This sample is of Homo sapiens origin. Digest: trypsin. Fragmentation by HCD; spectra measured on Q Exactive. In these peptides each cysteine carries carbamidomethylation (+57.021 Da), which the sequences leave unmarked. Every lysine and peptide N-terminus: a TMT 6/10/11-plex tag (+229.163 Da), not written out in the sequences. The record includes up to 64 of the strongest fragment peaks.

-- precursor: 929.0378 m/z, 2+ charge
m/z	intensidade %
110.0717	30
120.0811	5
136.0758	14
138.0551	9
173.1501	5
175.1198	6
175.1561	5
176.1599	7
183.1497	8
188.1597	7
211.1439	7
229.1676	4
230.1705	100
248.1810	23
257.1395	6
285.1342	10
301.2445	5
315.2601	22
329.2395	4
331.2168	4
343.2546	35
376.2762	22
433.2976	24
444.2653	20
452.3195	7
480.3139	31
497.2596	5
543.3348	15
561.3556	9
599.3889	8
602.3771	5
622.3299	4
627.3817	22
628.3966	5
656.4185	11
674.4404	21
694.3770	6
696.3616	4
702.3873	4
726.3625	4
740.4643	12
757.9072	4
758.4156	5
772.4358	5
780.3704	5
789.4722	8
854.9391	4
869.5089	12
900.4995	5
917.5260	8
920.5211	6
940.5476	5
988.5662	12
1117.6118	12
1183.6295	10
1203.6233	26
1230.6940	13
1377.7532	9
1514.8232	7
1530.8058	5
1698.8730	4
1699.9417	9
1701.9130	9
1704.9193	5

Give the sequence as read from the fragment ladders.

For precursor m/z 929.0378 and charge 2+: neutral mass 1856.061 Da.

y ladder (C-terminus first), start = water + proton (19.018):
y1 376.2762: +357.2584 = K(+229.16)
y2 433.2976: +57.0214 = G
y3 561.3556: +128.0580 = Q
y4 674.4404: +113.0848 = L/I
y5 789.4722: +115.0318 = D
y6 917.5260: +128.0538 = Q
y7 988.5662: +71.0402 = A
y8 1117.6118: +129.0456 = E
y9 1230.6940: +113.0822 = L/I
y10 1377.7532: +147.0592 = F
y11 1514.8232: +137.0700 = H
From: last y ion; to: whole peptide (MH+); difference: 342.25 = L/I with the terminal +229.16

From a start of one proton (1.007), the b ions read from the N-terminal end:
b1 343.2546: +342.2473 = L/I with the terminal +229.16
b2 480.3139: +137.0593 = H
b3 627.3817: +147.0678 = F
b4 740.4643: +113.0826 = L/I
b5 869.5089: +129.0446 = E
b6 940.5476: +71.0387 = A
b8 1183.6295: +243.0819 = perhaps D + Q, or E + N, or G + W (order unknown)

The matching sequence is IHFIEAQDLQGK, which has a calculated mass of 1856.056 Da. The ladders do not distinguish L from I.

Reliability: 0.99
Ions assigned:
- 110.0717: imm. H
- 120.0811: imm. F
- 230.1705: whole tag
- 257.1395: int. HF-CO
- 285.1342: int. HF
- 315.2601: a(1)
- 343.2546: b(1)
- 376.2762: y(1)
- 433.2976: y(2)
- 452.3195: a(2)
- 480.3139: b(2)
- 561.3556: y(3)
- 599.3889: a(3)
- 627.3817: b(3)
- 674.4404: y(4)
- 740.4643: b(4)
- 757.9072: y(11)++
- 758.4156: y(11)++ 13C
- 772.4358: y(5)-NH3
- 789.4722: y(5)
- 869.5089: b(5)
- 900.4995: y(6)-NH3
- 917.5260: y(6)
- 920.5211: parent-NH3++
- 940.5476: b(6)
- 988.5662: y(7)
- 1117.6118: y(8)
- 1183.6295: b(8)
- 1230.6940: y(9)
- 1377.7532: y(10)
- 1514.8232: y(11)
Looks chimeric with: VDVIPVNLPGEHGQR [z=2] - y(1) 175.1198, b(2) 444.2653, y(4) 497.2596, b(3) 543.3348, b(4) 656.4185, y(7) 780.3704, y(11) 1203.6233, y(14) 1530.8058